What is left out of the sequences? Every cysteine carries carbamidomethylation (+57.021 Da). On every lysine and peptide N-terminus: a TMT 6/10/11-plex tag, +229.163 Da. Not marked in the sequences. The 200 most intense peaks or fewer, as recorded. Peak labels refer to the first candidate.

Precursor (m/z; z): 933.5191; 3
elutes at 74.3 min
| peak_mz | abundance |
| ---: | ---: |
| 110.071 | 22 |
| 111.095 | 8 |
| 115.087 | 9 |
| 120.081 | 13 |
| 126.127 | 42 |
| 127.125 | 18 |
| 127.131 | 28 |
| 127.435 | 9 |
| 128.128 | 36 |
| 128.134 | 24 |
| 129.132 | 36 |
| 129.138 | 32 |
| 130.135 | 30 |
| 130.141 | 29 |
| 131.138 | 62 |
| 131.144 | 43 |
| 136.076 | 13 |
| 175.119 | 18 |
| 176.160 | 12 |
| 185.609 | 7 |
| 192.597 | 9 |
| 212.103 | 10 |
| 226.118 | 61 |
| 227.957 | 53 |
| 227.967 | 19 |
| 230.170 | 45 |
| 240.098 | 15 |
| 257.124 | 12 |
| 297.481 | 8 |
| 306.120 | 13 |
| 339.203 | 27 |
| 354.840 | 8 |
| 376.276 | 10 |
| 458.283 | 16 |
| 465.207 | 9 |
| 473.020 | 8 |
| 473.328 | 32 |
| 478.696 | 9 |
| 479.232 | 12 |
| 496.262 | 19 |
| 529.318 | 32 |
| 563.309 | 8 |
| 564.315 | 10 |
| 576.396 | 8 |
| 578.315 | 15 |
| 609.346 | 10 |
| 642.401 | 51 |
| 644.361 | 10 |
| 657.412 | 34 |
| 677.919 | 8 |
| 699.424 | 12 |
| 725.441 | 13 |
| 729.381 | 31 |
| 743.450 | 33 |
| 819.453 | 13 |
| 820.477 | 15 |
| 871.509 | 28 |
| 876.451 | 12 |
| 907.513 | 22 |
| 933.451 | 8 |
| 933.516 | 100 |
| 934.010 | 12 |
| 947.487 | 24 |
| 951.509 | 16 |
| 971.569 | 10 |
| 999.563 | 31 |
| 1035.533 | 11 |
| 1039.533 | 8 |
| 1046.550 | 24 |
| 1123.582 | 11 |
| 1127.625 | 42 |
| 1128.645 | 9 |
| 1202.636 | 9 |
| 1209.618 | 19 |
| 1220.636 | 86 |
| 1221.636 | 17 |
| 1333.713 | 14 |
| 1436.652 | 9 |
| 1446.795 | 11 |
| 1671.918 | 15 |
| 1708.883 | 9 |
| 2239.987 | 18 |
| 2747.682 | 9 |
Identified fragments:
  110.071 H immonium
  126.127 reporter ion
  127.125 reporter ion
  127.131 reporter ion
  128.128 reporter ion
  128.134 reporter ion
  129.132 reporter ion
  129.138 reporter ion
  130.135 reporter ion
  130.141 reporter ion
  131.138 reporter ion
  131.144 reporter ion
  175.119 y1+
  226.118 int(QP)
  230.170 whole tag
  257.124 int(QQ)
  339.203 int(PQL)
  458.283 b2+
  479.232 y4-NH3+
  496.262 y4+
  529.318 b3+
  609.346 y5+
  642.401 b4+
  725.441 b5-H2O+
  743.450 b5+
  819.453 y7-NH3+
  871.509 b6+
  907.513 y8+
  933.516 precursor+++
  971.569 a7+
  999.563 b7+
  1123.582 y10+
  1127.625 b8+
  1202.636 y11-H2O+
  1220.636 y11+
  1221.636 y11+ isotope
  1333.713 y12+
  1446.795 y13+
  1671.918 y15+
Ranked matches:
- LDALTQQQPQLLPTDANIIPSHR	99%
Mods: only the fixed ones; Theoretical neutral mass: 2797.5289 Da; Mass error: +2.3 ppm; Matched intensity: 65%; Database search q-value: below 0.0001; Order not shown by the fragments: L1-D2, P9-Q10, T14-D15, A16-I18, P20-H22

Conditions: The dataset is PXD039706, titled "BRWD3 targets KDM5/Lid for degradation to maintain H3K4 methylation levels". Sample organism: Drosophila melanogaster. Sample details: material: embryos; time: 18-24 h after egg laying; extract: anti-HA immunoprecipitation; mixed conditions: BRWD3-HA IP and Oregon-R control IP, 3 replicates each. The digesting enzyme was trypsin. MS2 spectra: HCD, acquired on Orbitrap Fusion.